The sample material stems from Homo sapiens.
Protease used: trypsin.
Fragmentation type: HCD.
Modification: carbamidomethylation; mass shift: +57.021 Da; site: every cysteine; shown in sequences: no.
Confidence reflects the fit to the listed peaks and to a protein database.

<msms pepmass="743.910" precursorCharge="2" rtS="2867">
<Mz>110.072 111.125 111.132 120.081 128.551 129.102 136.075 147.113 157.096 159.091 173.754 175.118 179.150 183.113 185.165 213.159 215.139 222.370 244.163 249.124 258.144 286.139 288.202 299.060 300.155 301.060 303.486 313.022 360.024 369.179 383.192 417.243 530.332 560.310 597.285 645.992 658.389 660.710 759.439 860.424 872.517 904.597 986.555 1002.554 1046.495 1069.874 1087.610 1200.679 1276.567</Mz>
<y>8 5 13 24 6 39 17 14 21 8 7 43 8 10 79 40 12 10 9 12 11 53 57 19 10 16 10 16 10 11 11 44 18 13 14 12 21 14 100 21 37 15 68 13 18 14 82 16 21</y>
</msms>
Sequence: VGELTNLTQIELR selected as M+1
Match probability: 90%
Elemental formula: C64H112N18O22 | Matched intensity: 56% | Backbone bonds with an ion: 11 of 12 | Protein: Volume-regulated anion channel subunit LRRC8A (LRRC8A, Q8IWT6) | Order taken from the database: V1-G2
Assigned peaks:
a2 129.102
b2 157.096
y1 175.118
internal LT 215.139
a3 258.144
b3 286.139
y2 288.202
internal GEL 300.155
y3 417.243
y4 530.332
b6-17 597.285
y5 658.389
y6 759.439
y7 872.517
y8 986.555
y9 1087.610
y10 1200.679